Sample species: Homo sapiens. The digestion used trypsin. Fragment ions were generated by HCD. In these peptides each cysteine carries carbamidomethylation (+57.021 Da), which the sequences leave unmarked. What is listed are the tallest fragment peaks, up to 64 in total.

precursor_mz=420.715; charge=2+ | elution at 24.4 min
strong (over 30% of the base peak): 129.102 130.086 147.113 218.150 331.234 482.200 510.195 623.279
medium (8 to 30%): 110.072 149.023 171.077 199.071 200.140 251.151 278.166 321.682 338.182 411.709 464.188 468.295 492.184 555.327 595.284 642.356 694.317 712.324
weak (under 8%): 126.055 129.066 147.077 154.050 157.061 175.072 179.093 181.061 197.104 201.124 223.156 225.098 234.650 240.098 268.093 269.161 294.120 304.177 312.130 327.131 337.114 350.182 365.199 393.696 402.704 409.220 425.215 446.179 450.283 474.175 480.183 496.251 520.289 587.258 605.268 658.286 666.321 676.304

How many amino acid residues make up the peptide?
Residue count: 8.

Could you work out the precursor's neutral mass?
It is 839.415 Da, since (m/z − 1.00728) × 2 gives that value.

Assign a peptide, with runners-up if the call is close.
1. (pyro)-QSSSHLAK	near certain, 99%

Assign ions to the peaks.
b5 at 510.195 | b6 at 623.279 | y1-H2O at 129.102 | y1 at 147.113 | y2 at 218.150 | a5 at 482.200 | y1-NH3 at 130.086 | y3 at 331.234 | b5-H2O at 492.184 | b7 at 694.317 | imm. H at 110.072 | a6 at 595.284 | y4 at 468.295 | internal-HL at 251.151 | y5 at 555.327 | y6++ at 321.682 | y5++ at 278.166 | prec-H2O++ at 411.709 | a2 at 171.077 | y2-H2O at 200.140 | y6 at 642.356 | internal-SHL at 338.182 | b2 at 199.071 | y4++ at 234.650 | internal-SS-CO at 147.077 | internal-SH at 225.098 | internal-SSH at 312.130 | internal-HL-CO at 223.156 | internal-SSHL at 425.215 | internal-SHLA at 409.220 | y7++ at 365.199 | b6-H2O at 605.268 | b7-H2O at 676.304 | y2-NH3 at 201.124 | b3-H2O at 268.093 | y4-H2O at 450.283 | y5-H2O++ at 269.161 | internal-SH-CO at 197.104 | b2-H2O at 181.061 | internal-SS-H2O at 157.061 | internal-SSH-H2O at 294.120 | a7 at 666.321 | internal-SS at 175.072